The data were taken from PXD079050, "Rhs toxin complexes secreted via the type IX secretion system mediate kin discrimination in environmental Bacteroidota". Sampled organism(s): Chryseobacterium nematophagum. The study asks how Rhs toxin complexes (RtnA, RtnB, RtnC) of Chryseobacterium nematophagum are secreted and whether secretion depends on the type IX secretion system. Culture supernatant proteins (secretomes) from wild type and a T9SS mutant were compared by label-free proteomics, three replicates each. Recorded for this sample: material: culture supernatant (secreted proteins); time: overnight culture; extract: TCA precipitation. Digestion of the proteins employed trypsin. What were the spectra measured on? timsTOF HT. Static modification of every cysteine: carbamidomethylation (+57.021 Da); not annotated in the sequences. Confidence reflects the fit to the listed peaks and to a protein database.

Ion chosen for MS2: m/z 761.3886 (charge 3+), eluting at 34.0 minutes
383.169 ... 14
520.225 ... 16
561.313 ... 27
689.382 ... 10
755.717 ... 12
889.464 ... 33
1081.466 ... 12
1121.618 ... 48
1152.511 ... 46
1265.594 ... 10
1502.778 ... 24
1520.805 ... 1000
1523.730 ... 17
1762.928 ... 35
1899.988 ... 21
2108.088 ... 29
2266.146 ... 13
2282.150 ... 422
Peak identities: {"y7": 689.382, "y9": 889.464, "y17": 1762.928, "y18": 1899.988, "y20": 2108.088, "b4": 383.169, "b5": 520.225, "b10": 1081.466, "b11": 1152.511, "b12": 1265.594, "p-NH3+++": 755.717, "p": 2282.150}
Putative peptide: SSHAHPTYAEAIKEAALDATAK
Confidence in the match: fairly confident
PTMs: none; Elemental formula: C99H156N28O34; Calculated mass: 2281.1339 Da; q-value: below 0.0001; Protein match: Dihydrolipoyl dehydrogenase (lpdA, A0A3M7TIV1); Protein's organism: Chryseobacterium nematophagum